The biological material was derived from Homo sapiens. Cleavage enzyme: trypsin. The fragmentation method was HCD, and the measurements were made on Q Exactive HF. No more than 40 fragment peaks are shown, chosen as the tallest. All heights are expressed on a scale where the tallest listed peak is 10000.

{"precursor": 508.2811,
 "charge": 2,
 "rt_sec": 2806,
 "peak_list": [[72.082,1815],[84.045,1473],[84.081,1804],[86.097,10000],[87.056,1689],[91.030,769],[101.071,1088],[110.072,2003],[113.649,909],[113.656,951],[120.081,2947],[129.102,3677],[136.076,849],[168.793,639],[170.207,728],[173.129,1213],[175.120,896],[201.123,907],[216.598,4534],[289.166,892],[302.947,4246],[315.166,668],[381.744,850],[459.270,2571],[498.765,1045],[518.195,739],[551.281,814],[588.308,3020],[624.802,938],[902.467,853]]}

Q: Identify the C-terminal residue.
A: R (arginine).

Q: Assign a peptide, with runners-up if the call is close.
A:
- LSNLEGLGGR (very high)

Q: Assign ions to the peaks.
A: 84.045 -> immonium E-H2O; 86.097 -> immonium L/I; 87.056 -> immonium N; 173.129 -> a2; 175.120 -> y1; 201.123 -> b2; 289.166 -> y3; 315.166 -> b3; 459.270 -> y5; 588.308 -> y6; 902.467 -> y9

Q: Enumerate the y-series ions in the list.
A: y1, y3, y5, y6 and y9.

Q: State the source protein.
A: Chondroitin sulfate glucuronyltransferase (CHPF2, Q9P2E5), residues 747 to 756.

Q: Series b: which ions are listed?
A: b2 and b3.